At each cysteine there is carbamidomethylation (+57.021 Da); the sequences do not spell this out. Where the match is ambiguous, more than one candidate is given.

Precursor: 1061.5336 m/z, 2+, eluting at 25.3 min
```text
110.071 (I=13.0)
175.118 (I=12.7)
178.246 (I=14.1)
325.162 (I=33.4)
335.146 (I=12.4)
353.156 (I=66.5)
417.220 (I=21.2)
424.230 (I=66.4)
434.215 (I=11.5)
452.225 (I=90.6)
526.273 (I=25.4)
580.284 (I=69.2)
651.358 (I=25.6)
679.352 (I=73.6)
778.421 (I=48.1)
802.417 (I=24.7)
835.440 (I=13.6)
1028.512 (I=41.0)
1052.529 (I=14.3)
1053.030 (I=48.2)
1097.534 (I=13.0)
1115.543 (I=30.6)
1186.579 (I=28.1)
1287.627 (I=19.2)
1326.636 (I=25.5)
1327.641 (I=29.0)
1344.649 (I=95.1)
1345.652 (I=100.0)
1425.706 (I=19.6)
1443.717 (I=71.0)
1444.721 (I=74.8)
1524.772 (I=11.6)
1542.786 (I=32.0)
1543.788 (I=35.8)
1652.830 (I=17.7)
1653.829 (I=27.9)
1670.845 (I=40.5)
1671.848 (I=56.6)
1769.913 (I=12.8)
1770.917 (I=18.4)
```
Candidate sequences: none found
Precursor neutral mass: 2121.053 Da

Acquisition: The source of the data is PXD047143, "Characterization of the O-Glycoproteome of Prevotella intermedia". Source species: Prevotella intermedia ATCC 25611 = DSM 20706. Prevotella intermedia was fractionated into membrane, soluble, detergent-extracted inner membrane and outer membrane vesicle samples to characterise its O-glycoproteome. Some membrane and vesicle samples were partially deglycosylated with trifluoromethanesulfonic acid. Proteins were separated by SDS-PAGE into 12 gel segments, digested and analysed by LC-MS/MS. Conditions of this sample: strain: ATCC 25611. Digestion protease: trypsin. Note that the instrument was Orbitrap Fusion Lumos.